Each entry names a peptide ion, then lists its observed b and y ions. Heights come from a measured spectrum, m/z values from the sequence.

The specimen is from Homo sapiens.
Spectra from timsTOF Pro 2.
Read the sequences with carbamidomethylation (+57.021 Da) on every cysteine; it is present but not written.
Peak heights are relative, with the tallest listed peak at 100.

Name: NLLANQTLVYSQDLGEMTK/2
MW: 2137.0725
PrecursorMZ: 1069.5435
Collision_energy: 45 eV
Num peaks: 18
228.134 57 b(2)
341.218 100 b(3)
412.255 45 b(4)
508.244 31 y(4)
526.298 74 b(5)
565.265 48 y(5)
654.357 64 b(6)
755.405 62 b(7)
793.376 86 y(7)
868.489 46 b(8)
921.435 62 y(8)
967.557 58 b(9)
1008.467 65 y(9)
1130.620 46 b(10)
1171.530 38 y(10)
1270.598 38 y(11)
1383.682 29 y(12)
1484.730 17 y(13)

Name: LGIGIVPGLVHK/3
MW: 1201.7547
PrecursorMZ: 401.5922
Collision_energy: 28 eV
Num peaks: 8
284.172 75 y(2)
341.218 100 b(4)
454.302 22 b(5)
553.371 60 b(6)
650.398 57 y(6)
650.424 56 b(7)
749.467 61 y(7)
919.572 20 y(9)

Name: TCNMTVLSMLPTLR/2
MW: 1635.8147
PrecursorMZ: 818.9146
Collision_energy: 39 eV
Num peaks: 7
262.086 100 b(2)
376.129 77 b(3)
486.303 97 y(4)
817.460 51 y(7)
930.544 80 y(8)
1029.613 7 y(9)
1130.660 77 y(10)

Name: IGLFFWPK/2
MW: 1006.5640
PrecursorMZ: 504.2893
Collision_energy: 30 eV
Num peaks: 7
244.166 60 y(2)
430.245 62 y(3)
577.313 60 y(4)
578.334 57 b(5)
724.382 53 y(5)
837.466 44 y(6)
894.487 100 y(7)

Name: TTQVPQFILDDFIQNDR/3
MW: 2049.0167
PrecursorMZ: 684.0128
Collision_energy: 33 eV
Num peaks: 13
331.161 58 b(3)
404.189 81 y(3)
430.230 56 b(4)
532.247 84 y(4)
645.331 100 y(5)
655.341 44 b(6)
792.400 25 y(6)
802.409 46 b(7)
810.904 73 y(13)++
907.427 51 y(7)
915.493 41 b(8)
1022.454 77 y(8)
1135.538 46 y(9)

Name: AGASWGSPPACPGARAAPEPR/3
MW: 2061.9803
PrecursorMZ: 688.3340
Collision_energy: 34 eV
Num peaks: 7
401.214 72 y(3)
723.867 100 y(14)++
747.849 81 b(16)++
767.383 99 y(15)++
831.894 75 b(18)++
882.410 95 b(10)
896.415 79 b(19)++

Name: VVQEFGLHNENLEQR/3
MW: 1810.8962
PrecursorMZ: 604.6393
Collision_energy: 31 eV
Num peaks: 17
303.178 49 y(2)
432.220 31 y(3)
520.249 67 y(8)++
545.304 22 y(4)
576.791 59 y(9)++
577.285 53 b(10)++
605.302 53 y(10)++
659.347 61 y(5)
678.836 59 y(11)++
743.358 95 y(12)++
788.390 36 y(6)
807.387 100 y(13)++
856.921 54 y(14)++
902.433 30 y(7)
910.478 12 b(8)
1039.492 39 y(8)
1356.666 13 y(11)

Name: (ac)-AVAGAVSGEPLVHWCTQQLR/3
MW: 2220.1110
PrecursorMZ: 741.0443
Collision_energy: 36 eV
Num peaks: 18
284.160 46 b(3)
341.182 92 b(4)
412.219 58 b(5)
511.287 59 b(6)
564.772 96 y(8)++
598.320 53 b(7)
614.306 77 y(9)++
645.368 63 y(5)
670.848 63 y(10)++
719.375 74 y(11)++
805.398 16 y(6)
812.407 60 y(13)++
855.923 43 y(14)++
905.457 100 y(15)++
969.486 87 y(17)++
991.478 68 y(7)
1005.005 53 y(18)++
1128.537 31 y(8)

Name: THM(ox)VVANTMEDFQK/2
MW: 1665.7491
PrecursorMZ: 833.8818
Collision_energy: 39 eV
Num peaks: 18
239.114 99 b(2)
386.149 75 b(3)
422.240 55 y(3)
485.218 63 b(4)
584.286 100 b(5)
655.323 50 b(6)
666.309 61 y(5)
769.366 70 b(7)
797.350 64 y(6)
870.414 58 b(8)
898.398 75 y(7)
1001.454 54 b(9)
1012.440 57 y(8)
1083.478 34 y(9)
1182.546 51 y(10)
1245.524 56 b(11)
1281.614 70 y(11)
1428.650 92 y(12)

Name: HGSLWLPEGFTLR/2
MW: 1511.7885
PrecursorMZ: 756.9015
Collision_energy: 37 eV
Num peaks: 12
282.120 32 b(3)
581.283 26 b(5)
593.341 10 y(5)
694.367 65 b(6)
722.383 33 y(6)
791.420 7 b(7)
819.436 100 y(7)
920.462 25 b(8)
932.520 15 y(8)
1118.599 15 y(9)
1318.715 16 y(11)
1375.737 11 y(12)

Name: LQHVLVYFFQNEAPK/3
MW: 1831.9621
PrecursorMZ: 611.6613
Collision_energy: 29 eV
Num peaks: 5
686.347 69 y(6)
690.430 45 b(6)
833.415 100 y(7)
853.493 31 b(7)
1000.561 22 b(8)